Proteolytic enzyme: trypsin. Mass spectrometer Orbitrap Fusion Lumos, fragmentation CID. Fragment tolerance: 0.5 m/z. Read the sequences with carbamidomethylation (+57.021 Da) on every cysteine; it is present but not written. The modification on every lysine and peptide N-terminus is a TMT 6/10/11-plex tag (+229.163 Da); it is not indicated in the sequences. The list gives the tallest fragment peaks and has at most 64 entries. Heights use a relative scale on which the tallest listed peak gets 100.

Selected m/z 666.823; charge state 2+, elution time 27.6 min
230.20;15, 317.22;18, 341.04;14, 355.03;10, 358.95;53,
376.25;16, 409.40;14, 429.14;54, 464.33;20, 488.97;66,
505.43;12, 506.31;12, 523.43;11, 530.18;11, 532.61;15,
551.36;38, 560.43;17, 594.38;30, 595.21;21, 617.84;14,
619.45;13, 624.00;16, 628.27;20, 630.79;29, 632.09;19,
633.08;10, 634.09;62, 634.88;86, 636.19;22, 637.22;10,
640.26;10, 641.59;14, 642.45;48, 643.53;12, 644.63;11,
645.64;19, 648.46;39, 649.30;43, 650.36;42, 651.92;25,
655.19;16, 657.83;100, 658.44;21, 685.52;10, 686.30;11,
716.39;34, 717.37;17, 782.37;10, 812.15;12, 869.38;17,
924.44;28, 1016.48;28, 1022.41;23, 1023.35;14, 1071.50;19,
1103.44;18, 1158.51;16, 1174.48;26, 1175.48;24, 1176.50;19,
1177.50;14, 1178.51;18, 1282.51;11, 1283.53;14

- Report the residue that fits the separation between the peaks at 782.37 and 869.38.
  The separation is 87.01, consistent with serine (S) at residue mass 87.03.

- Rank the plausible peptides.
  SFSDGSNFSR
Confidence: 0.99

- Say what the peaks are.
  y3	409.40
y7	782.37
y8	869.38
y9	1016.48
b1	317.22
b2	464.33
b3	551.36
b7	924.44
b8	1071.50
b9	1158.51
y4-NH3	506.31
b4-H2O	648.46
y4 or a3	523.43
parent-H2O^2	657.83

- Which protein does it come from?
  Zinc finger and SCAN domain-containing protein 2 (ZSCAN2, Q7Z7L9), residues 258 to 267.

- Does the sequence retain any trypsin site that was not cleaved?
  No.

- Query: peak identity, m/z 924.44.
  m/z 924.44 is assigned as b7, that is, the first 7 residues (SFSDGSN), charge 1+.